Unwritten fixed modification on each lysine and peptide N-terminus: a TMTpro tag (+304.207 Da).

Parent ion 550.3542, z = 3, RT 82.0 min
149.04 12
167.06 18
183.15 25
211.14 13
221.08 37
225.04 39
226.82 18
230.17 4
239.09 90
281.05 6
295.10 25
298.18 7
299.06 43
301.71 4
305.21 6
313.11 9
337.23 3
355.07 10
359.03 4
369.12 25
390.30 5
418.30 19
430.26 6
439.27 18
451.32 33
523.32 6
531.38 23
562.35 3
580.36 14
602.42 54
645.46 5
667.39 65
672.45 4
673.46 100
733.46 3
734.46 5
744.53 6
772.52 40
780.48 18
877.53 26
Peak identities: 183.15 [PL-CO internal], 211.14 [PL internal], 298.18 [PLS internal], 305.21 [intact tag], 390.30 [a1], 418.30 [b1], 430.26 [y5-H2O++], 439.27 [y5++], 451.32 [y1], 531.38 [b2], 562.35 [y2-H2O], 580.36 [y2], 602.42 [b3], 645.46 [a4], 667.39 [y3], 673.46 [b4], 744.53 [a5], 772.52 [b5], 780.48 [y4], 877.53 [y5]
Candidates:
1. LLAAVPLSEK	high, 99%
Chemical formula: C64[13C]14H135N13[15N]4O20
Measured neutral mass: 1648.041 Da

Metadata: The proteins had been digested by trypsin. MS used: Orbitrap Fusion Lumos.